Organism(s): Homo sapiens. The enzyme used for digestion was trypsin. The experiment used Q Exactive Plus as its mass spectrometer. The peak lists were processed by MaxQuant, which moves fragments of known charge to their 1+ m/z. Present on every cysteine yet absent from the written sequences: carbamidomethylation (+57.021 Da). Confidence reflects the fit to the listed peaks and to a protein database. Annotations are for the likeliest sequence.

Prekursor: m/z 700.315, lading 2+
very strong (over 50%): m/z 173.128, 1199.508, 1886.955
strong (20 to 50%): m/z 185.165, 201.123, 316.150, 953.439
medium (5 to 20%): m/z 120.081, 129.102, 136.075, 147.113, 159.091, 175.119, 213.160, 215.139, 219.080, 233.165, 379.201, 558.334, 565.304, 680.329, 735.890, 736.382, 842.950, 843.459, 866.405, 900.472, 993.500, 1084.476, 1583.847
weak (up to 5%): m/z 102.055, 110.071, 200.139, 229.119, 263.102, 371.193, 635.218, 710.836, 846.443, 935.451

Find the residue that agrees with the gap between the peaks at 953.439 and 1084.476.
The difference is 131.037, which corresponds to methionine (M), residue mass 131.040.

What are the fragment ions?
147.113  y1
379.201  y3
565.304  y5
680.329  y6
866.405  y7
953.439  y8
1084.476  y9
1199.508  y10
201.123  b2
316.150  b3
129.102  y1-18
173.128  a2
219.080  int(MS)
229.119  int(ID)
159.091  imm. W

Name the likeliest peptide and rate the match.
SIDMSWDSVTMK, 0.99